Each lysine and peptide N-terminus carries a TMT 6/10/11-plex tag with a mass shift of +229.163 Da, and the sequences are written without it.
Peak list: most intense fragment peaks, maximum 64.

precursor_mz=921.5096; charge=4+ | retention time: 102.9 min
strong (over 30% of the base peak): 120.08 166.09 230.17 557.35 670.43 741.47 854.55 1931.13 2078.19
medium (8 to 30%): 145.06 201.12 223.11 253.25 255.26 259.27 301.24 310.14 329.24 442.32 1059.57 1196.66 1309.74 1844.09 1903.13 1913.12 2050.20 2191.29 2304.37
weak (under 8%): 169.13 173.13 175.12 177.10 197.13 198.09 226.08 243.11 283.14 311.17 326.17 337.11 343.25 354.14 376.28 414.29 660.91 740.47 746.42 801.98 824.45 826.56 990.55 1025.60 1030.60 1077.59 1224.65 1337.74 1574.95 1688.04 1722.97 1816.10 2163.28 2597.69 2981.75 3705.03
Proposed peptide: VLDLAIPVNRPGQIQSFLLSGNQNQQSILSGF (prob. 0.50); alternatively VLDLAIPVNRPGQLQSFLLSGNQNQQSILSGF (prob. 0.50)
Marked peaks under the best match: 120.08 -> F immonium, 145.06 -> int. SG, 166.09 -> y1, 169.13 -> int. PV-CO, 173.13 -> int. LS-CO, 197.13 -> int. PV, 201.12 -> int. LS, 223.11 -> y2, 230.17 -> tag ion, 243.11 -> int. NQ, 283.14 -> int. PGQ, 301.24 -> a1, 310.14 -> y3, 311.17 -> int. PVN, 329.24 -> b1, 442.32 -> b2, 557.35 -> b3, 660.91 -> b10++, 670.43 -> b4, 741.47 -> b5, 801.98 -> b13++, 826.56 -> a6, 854.55 -> b6, 1030.60 -> b17-H2O++, 1816.10 -> a15, 1844.09 -> b15, 1903.13 -> a16, 1913.12 -> b16-H2O, 1931.13 -> b16, 2050.20 -> a17, 2078.19 -> b17, 2163.28 -> a18, 2191.29 -> b18, 2304.37 -> b19

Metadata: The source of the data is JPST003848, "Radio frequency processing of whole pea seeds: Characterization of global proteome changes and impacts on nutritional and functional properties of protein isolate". Sample origin: Lathyrus oleraceus subsp. oleraceus. Sample conditions: material: seed protein isolate. The proteins were cleaved with trypsin. Spectra from Q Exactive.